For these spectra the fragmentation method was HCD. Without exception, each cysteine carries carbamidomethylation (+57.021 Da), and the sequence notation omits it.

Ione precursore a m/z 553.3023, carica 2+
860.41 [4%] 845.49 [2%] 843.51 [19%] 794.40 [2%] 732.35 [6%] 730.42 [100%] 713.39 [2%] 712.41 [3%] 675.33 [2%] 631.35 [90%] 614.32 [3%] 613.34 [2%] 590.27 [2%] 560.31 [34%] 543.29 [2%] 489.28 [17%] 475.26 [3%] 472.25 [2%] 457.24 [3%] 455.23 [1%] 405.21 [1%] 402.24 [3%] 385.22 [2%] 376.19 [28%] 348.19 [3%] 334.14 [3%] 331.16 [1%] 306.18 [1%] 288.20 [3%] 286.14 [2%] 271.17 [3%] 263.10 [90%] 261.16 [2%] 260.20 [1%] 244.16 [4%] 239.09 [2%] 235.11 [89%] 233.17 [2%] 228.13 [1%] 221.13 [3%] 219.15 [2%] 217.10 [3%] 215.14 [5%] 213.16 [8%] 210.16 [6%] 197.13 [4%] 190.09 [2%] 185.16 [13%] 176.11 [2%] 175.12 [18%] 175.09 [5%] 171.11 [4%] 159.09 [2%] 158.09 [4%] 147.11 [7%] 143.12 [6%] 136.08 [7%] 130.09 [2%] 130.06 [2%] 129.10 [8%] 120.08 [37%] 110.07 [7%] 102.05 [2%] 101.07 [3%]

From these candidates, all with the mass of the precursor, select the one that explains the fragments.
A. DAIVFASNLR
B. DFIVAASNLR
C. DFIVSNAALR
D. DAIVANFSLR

Candidate B: DFIVAASNLR. b and y ions that find a matching peak: 5 for A, 11 for B, 8 for C and 2 for D.

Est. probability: 99%
Fragment ions: {"730.42": "y(7)", "631.35": "y(6)", "263.10": "b(2)", "235.11": "a(2)", "120.08": "imm(F)", "560.31": "y(5)", "376.19": "b(3)", "843.51": "y(8)", "175.12": "y(1)", "489.28": "y(4)", "185.16": "int(IV-CO)", "213.16": "int(IV)", "143.12": "int(VA-CO)", "171.11": "int(VA)", "158.09": "y(1)-NH3", "271.17": "y(2)-NH3", "288.20": "y(2)", "402.24": "y(3)", "348.19": "a(3)", "457.24": "b(4)-H2O", "712.41": "y(7)-H2O", "614.32": "y(6)-NH3", "475.26": "b(4)", "472.25": "y(4)-NH3", "233.17": "int(FI-CO)", "543.29": "y(5)-NH3", "713.39": "y(7)-NH3", "613.34": "y(6)-H2O", "385.22": "y(3)-NH3", "261.16": "int(FI)", "228.13": "int(NL)"}